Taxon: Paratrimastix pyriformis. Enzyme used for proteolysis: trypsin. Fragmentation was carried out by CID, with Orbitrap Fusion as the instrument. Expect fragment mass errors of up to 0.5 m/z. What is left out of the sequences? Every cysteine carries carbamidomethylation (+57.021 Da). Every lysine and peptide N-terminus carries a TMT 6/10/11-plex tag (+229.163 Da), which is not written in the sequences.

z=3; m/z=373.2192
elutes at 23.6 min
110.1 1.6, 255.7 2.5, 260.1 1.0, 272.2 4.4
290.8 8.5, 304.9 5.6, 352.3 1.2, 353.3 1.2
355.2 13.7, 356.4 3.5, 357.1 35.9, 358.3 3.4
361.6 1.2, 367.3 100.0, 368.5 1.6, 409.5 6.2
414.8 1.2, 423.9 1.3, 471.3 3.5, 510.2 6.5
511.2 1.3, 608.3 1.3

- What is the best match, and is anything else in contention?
  1. QLHTHPR: 98%

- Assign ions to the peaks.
  y2 = 272.2; y3 = 409.5; y4 = 510.2; y4++ = 255.7; b2 = 471.3; b3++ = 304.9; b4++ = 355.2; p-H2O+++ = 367.3; y4 isotope = 511.2

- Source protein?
  Importin subunit alpha-2 (PAPYR_2964, A0ABQ8UQL1), residues 4 to 10.